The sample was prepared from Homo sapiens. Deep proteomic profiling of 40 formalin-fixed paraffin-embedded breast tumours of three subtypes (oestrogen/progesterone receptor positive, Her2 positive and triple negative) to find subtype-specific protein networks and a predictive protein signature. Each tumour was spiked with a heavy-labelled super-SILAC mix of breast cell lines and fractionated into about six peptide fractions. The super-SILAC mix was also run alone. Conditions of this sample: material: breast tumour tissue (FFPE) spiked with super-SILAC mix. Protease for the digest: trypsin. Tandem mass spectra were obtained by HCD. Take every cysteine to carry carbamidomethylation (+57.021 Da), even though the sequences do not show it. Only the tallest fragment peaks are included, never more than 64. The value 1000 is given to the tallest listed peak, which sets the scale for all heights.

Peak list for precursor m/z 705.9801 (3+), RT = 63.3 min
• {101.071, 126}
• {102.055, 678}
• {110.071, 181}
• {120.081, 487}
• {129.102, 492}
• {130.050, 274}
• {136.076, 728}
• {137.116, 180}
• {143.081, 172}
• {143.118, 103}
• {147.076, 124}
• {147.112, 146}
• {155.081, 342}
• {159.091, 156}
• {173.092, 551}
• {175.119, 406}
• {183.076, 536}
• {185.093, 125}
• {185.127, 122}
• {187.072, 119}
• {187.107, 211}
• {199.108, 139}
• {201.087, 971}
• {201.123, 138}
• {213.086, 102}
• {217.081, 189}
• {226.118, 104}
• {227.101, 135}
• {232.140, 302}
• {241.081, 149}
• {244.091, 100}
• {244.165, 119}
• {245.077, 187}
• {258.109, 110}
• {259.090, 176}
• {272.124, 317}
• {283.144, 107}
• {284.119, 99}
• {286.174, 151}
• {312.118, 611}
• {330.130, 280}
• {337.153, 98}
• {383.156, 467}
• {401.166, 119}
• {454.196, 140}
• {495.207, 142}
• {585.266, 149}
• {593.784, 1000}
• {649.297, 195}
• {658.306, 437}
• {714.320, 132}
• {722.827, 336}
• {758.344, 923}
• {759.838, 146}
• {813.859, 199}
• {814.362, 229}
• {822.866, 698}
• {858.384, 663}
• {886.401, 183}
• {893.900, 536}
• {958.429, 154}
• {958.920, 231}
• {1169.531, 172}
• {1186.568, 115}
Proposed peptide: EAEAAEAEEPWGEEAREGR (0.99)
Theoretical neutral mass: 2114.9141 Da
Mass error: +2.1 ppm
Protein: Menin (MEN1, O00255)
Neutral mass: 2114.918 Da
Order not shown by the fragments: E1-A2, P10-E17
Annotation:
175.119,y1 +R
232.140,y2 +G
1186.568,y10
593.784,y10++
658.306,y11++ +E
722.827,y12++ +E
758.344,y13++ +A
822.866,y14++ +E
858.384,y15++ +A
893.900,y16++ +A
958.429,y17++ +E
201.087,b2 +EA
330.130,b3 +E
401.166,b4 +A
886.401,y8-NH3
1169.531,y10-NH3
585.266,y10-NH3++
649.297,y11-H2O++
813.859,y14-H2O++
183.076,b2-H2O
312.118,b3-H2O
383.156,b4-H2O
454.196,b5-H2O
102.055,a1
173.092,a2
143.081,internal AA
187.072,internal GE
199.108,internal EP-CO
227.101,internal EP
241.081,internal EE-H2O
259.090,internal EE
272.124,internal AEA
159.091,immonium W
814.362,y14-H2O++ isotope